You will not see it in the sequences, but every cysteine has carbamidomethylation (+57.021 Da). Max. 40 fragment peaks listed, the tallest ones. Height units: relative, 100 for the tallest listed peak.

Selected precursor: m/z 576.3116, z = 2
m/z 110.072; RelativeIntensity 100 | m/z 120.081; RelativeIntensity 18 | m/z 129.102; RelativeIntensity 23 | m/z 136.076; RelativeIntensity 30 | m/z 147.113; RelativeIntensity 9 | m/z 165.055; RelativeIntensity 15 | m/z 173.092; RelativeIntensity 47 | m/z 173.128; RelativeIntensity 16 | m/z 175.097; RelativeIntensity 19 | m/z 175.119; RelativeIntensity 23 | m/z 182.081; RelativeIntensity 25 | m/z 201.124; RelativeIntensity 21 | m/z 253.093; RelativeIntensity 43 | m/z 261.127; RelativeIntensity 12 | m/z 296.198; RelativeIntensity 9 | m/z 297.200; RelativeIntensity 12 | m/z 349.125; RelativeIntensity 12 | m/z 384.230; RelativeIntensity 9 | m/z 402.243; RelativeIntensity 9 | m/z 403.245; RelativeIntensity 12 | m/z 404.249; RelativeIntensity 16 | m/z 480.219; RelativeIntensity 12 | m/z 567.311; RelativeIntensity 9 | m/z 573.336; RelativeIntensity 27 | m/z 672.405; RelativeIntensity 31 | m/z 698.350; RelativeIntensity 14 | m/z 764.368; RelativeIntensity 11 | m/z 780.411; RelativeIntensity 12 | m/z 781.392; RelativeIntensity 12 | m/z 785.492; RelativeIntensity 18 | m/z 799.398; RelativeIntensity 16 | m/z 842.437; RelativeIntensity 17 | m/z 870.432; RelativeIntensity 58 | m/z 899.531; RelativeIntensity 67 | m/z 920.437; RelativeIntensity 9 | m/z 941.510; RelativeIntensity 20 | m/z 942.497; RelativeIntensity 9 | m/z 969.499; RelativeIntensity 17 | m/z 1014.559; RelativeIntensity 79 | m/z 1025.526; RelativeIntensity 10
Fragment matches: 110.072 is H immonium | 1014.559 is y9 | 899.531 is y8 | 253.093 is b2 | 672.405 is y6 | 573.336 is y5 | 175.119 is y1 | 785.492 is y7 | 349.125 is b3-H2O | 480.219 is b4 | 567.311 is precursor-H2O²⁺
Ranked matches: {"HDNLVGEVIR": 0.99}
Formula: C49H82N16O16
Theoretical neutral mass: 1150.6095 Da
Error: -0.7 ppm
Intensity explained: 45%
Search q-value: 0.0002
Species: Saccharomyces cerevisiae
Specificity: one end was not made by the enzyme

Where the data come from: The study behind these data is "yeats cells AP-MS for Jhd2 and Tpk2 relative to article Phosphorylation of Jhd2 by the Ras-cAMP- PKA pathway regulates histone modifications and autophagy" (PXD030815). Taxonomy: Saccharomyces cerevisiae. The digest was prepared with trypsin. MS2 spectra: HCD, acquired on Q Exactive HF.